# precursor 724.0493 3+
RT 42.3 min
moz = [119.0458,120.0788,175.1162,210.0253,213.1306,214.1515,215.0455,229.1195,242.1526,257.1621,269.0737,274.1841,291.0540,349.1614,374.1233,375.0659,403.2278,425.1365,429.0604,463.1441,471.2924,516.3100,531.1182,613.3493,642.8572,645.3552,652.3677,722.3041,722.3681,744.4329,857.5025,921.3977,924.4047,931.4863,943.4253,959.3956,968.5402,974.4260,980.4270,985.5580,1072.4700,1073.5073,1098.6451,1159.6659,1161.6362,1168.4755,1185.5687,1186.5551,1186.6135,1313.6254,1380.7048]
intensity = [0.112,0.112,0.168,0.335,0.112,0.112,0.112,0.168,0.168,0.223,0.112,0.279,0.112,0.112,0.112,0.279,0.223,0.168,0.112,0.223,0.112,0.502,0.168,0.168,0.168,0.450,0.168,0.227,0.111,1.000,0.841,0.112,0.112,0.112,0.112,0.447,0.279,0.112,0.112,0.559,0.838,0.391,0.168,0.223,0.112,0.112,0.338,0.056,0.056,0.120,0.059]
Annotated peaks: 175.1162 y1 +R, 274.1841 y2 +V, 403.2278 y3 +E, 516.3100 y4 +L, 645.3552 y5 +E, 744.4329 y6 +V, 857.5025 y7 +L, 985.5580 y8 +Q, 1098.6451 y9 +L, 959.3956 b8, 1072.4700 b9 +L, 1185.5687 b10 +L, 1313.6254 b11 +Q, 257.1621 y2-NH3, 968.5402 y8-NH3
ID: KDQVDDEELLQLVELEVR (99%)
Elemental formula: C93H156N24O35; Calculated mass: 2169.1165 Da; Matched intensity: 55%; Cleavages seen: 10 of 17

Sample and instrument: The origin of the sample is Oryza sativa. Conditions of this sample: material: seedlings; genotype: COLD6ind-GFP transgenic; treatment: chilling 4 °C; time: 1 h chilling, three-leaf stage; extract: anti-GFP immunoprecipitate. Digestion of the proteins employed trypsin. Analysis was carried out on TripleTOF 5600.